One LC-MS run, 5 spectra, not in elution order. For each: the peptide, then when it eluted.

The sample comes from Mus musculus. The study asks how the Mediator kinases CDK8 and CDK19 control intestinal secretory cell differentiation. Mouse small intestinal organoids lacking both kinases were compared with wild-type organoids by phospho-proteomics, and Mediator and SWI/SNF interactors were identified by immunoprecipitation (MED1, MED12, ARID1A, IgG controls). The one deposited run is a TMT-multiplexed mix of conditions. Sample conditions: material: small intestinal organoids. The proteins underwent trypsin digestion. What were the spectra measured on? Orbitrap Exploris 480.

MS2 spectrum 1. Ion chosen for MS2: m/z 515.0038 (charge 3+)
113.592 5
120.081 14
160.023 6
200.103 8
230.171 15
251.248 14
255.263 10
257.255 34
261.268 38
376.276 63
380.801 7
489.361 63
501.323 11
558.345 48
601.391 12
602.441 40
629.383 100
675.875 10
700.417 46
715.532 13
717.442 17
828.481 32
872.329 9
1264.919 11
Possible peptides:
#1 (+229.16)-SLAGAAQILLK(+229.16) (prob. 0.99)
What each peak is: 629.383 = b5, 489.361 = y2, 376.276 = y1, 558.345 = b4, 700.417 = b6, 602.441 = y3, 828.481 = b7, 230.171 = tag ion, 715.532 = y4, 601.391 = a5, 501.323 = b3, 200.103 = internal-AQ
Eluted at 108.3 min

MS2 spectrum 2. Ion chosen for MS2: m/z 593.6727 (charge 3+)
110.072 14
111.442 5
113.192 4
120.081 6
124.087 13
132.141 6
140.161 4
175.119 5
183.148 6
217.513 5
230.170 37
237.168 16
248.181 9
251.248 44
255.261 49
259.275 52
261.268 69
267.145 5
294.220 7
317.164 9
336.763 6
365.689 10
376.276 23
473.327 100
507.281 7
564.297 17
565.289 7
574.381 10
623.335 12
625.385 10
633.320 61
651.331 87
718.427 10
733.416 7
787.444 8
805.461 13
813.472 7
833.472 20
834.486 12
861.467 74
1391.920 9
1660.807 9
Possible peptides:
#1 (+229.16)-NYGSPLISGSTPK(+229.16) (prob. 0.99)
What each peak is: 473.327 = y2, 651.331 = b4, 861.467 = b6, 633.320 = b4-H2O, 230.170 = tag ion, 376.276 = y1, 833.472 = a6, 564.297 = b3, 237.168 = y2++, 805.461 = y6, 623.335 = a4, 718.427 = y5, 574.381 = y3, 787.444 = y6-H2O, 507.281 = b2
Eluted at 74.6 min

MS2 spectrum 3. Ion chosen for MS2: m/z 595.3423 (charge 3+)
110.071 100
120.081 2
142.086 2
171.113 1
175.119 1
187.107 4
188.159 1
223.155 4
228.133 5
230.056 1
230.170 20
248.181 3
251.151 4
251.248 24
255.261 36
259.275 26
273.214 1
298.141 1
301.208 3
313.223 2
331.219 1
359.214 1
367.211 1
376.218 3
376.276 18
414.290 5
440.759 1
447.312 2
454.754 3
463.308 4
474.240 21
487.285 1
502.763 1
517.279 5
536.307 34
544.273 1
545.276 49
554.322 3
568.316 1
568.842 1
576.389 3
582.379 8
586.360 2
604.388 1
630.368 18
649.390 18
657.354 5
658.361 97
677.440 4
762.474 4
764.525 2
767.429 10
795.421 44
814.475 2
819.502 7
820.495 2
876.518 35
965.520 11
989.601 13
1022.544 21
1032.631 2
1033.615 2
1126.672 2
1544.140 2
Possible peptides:
#1 (+229.16)-EDAIHLGGLIC(+57.02)K(+229.16) (prob. 0.99)
What each peak is: 110.071 = H immonium, 658.361 = b4, 545.276 = b3, 795.421 = b5, 876.518 = y6, 536.307 = y2, 474.240 = b2, 1022.544 = b8, 230.170 = tag ion, 649.390 = y3, 376.276 = y1, 630.368 = a4, 989.601 = y7, 965.520 = b7, 767.429 = a5, 819.502 = y5, 228.133 = internal-LGG, 517.279 = a3, 251.151 = internal-IH, 223.155 = internal-IH-CO, 762.474 = y4, 454.754 = b6++, 1126.672 = y8, 568.316 = b9++, 359.214 = b1, 171.113 = internal-LG, 331.219 = a1
Eluted at 87.9 min

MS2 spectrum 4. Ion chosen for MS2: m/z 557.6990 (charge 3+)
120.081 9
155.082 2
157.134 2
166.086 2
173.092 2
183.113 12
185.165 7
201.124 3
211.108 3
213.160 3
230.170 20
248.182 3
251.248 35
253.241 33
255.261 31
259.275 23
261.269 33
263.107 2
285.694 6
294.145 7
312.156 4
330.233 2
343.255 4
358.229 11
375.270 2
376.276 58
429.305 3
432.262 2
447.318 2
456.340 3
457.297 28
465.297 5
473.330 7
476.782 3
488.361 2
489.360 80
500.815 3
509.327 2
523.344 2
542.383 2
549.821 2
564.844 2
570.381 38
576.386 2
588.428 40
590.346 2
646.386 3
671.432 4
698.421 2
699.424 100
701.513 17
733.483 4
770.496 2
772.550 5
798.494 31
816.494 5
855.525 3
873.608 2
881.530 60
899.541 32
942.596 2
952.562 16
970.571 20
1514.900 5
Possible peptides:
#1 (+229.16)-QVLEVTALVLK(+229.16) (prob. 0.99)
What each peak is: 699.424 = b4, 489.360 = y2, 881.530 = b6-H2O, 376.276 = y1, 588.428 = y3, 570.381 = b3, 899.541 = b6, 798.494 = b5, 457.297 = b2, 230.170 = tag ion, 970.571 = b7, 701.513 = y4, 952.562 = b7-H2O, 183.113 = internal-VT-H2O, 358.229 = b1, 185.165 = internal-VL-CO, 772.550 = y5, 671.432 = a4, 429.305 = a2, 213.160 = internal-VL, 201.124 = internal-VT, 155.082 = internal-TA-H2O, 330.233 = a1, 770.496 = a5, 173.092 = internal-TA, 542.383 = a3
Eluted at 120.1 min

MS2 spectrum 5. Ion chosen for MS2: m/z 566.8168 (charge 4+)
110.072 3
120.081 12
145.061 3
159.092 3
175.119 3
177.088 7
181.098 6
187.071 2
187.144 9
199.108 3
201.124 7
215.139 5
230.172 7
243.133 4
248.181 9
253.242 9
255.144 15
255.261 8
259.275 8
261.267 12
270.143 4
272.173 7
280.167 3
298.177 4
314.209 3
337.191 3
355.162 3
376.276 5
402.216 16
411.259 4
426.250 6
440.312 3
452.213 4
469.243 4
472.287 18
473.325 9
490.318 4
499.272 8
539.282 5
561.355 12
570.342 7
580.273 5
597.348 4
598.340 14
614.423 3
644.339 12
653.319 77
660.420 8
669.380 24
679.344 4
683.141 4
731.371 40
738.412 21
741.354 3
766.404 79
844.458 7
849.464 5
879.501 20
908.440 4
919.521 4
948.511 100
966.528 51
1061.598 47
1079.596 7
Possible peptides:
#1 (+229.16)-DGHNLISLLEVLSGDSLPR (prob. 0.99)
What each peak is: 948.511 = b7-H2O, 766.404 = b5, 653.319 = b4, 966.528 = b7, 1061.598 = b8-H2O, 731.371 = y7, 738.412 = a5, 879.501 = b6, 472.287 = y4, 402.216 = b2, 255.144 = y2-NH3, 644.339 = y6, 844.458 = y8, 1079.596 = b8, 201.124 = internal-IS, 230.172 = tag ion, 272.173 = y2, 539.282 = b3, 215.139 = internal-LE-CO, 298.177 = internal-SLP, 243.133 = internal-LE, 270.143 = b3++, 280.167 = internal-SLP-H2O, 314.209 = internal-LIS, 110.072 = H immonium, 175.119 = y1, 145.061 = internal-SG
Eluted at 140.6 min